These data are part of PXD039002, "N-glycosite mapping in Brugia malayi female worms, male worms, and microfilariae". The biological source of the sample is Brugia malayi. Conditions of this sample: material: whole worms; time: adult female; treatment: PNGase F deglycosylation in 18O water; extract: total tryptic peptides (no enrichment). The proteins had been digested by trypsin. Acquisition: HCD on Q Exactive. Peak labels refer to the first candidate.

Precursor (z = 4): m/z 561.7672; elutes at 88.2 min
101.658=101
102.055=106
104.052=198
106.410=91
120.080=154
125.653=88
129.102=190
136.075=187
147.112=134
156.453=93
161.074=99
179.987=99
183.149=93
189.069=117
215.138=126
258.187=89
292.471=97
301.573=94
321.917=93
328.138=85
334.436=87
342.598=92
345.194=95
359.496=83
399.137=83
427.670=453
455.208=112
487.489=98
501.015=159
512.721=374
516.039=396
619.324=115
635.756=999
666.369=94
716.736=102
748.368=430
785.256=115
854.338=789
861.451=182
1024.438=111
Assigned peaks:
635.756	b11^2
854.338	b7
427.670	b7^2
748.368	y6
512.721	b9^2
104.052	imm(M)
129.102	y1-H2O
861.451	y7
147.112	y1
215.138	TI internal
189.069	GM internal
619.324	y5
1024.438	b9
102.055	imm(E)
161.074	GM-CO internal
Candidate: RHENSDDIGMDIIEETIEK
Confidence: 0.90
PTMs: none | Chemical formula: C92H150N26O37S | Theoretical neutral mass: 2243.0376 Da | Intensity explained: 61% | Backbone bonds with an ion: 7 of 18 | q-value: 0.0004 | Order not shown by the fragments: R1-D7, I8-G9, M10-D11, E15-E18